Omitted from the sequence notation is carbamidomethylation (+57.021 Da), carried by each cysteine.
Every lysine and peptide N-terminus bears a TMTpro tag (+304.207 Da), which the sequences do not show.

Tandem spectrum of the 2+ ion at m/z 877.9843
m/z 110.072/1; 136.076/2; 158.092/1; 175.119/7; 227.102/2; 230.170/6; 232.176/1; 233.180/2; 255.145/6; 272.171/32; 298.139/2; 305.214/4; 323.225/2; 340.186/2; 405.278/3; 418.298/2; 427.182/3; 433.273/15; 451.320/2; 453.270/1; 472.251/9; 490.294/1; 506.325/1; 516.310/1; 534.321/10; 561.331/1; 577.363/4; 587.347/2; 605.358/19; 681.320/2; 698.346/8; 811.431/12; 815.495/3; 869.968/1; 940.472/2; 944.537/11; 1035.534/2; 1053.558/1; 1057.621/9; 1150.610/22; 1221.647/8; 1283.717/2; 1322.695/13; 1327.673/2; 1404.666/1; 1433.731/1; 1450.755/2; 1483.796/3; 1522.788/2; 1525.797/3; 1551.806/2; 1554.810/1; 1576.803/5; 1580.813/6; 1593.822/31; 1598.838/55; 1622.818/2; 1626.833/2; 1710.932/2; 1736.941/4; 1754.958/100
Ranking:
#1 QTAPLELPEAEPR	confident
Chemical formula: C71[13C]7H128N18[15N]2O25
Calculated monoisotopic mass: 1753.9535 Da
Error: +0.3 ppm
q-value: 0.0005
Source protein: F-box only protein 7 (FBXO7, A0A9F2KVW0)
Neutral mass: 1753.954 Da
Stretches of unproven order: P8-E9, A10-E11
What each peak is:
y1 175.119
y2 272.171
y4 472.251
y6 698.346
y7 811.431
y8 940.472
y9 1053.558
y10 1150.610
y11 1221.647
y12 1322.695
b1 433.273
b2 534.321
b3 605.358
b5 815.495
b6 944.537
b7 1057.621
b9 1283.717
b11 1483.796
y1-NH3 158.092
y2-NH3 255.145
y6-NH3 681.320
b2-H2O 516.310
b3-H2O 587.347
a1 405.278
a2 506.325
a3 577.363
prec 1754.958
int. PE 227.102
int. PEA 298.139
int. PLE 340.186
int. PEAE 427.182
int. PLEL 453.270
tag ion 305.214

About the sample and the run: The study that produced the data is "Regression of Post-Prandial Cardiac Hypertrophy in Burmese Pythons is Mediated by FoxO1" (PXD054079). This sample is of Python bivittatus origin. The sample: material: heart ventricle tissue; mixed: pooled feeding timepoints (TMT multiplex). Cleaved with trypsin. What were the spectra measured on? Q Exactive HF-X. These are deconvoluted peaks, so an ion of higher charge, the precursor included, can appear at its 1+ m/z.